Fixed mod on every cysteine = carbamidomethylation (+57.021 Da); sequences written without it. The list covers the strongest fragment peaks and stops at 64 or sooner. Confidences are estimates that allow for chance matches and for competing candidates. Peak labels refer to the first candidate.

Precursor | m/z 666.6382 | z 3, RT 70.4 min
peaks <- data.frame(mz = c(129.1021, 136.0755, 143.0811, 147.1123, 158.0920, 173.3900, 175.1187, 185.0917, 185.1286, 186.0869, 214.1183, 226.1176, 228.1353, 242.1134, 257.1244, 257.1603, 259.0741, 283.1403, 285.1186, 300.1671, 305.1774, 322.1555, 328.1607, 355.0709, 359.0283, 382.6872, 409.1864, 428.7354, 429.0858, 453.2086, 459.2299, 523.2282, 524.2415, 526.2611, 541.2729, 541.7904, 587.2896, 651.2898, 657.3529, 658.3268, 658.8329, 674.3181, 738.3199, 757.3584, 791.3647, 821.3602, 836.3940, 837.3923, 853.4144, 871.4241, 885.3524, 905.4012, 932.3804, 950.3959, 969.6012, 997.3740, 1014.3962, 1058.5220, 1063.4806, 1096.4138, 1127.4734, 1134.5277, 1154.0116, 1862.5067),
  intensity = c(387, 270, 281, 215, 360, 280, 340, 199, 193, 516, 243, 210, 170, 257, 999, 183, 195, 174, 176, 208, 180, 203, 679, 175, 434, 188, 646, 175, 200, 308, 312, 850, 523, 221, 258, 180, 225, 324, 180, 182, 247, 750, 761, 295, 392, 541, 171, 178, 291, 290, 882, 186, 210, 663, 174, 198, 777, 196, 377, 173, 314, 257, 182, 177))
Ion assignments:
175.1187: y1
322.1555: y2
409.1864: y3
523.2282: y4
651.2898: y5
738.3199: y6
885.3524: y7
1014.3962: y8
1127.4734: y9
143.0811: b2
257.1244: b3
328.1607: b4
541.2729: b7
871.4241: b11
158.0920: y1-NH3
459.2299: y4-CH4SO
587.2896: y5-CH4SO
674.3181: y6-CH4SO
821.3602: y7-CH4SO
950.3959: y8-CH4SO
997.3740: y8-NH3
1063.4806: y9-CH4SO
524.2415: b7-NH3
853.4144: b11-H2O
300.1671: a4
185.1286: internal AL
186.0869: internal AN
214.1183: internal GGV
228.1353: internal GVA
Leading candidate: AANAGGVATSALEM[+15.9949]SQNSM[+15.9949]R
Est. probability: 99%
Modifications: oxidation on M14 and oxidation on M19; Formula: C77H132N26O32S2; Error: -0.7 ppm; Matched intensity: 63%; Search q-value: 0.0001; Observed mass: 1996.893 Da; Stretches of unproven order: G5-V7, A8-A11

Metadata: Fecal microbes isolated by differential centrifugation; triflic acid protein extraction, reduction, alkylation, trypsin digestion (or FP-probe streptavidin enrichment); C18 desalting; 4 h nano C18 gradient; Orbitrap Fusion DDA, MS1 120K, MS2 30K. The proteins underwent trypsin digestion. The fragmentation method was HCD, and the measurements were made on Orbitrap Fusion.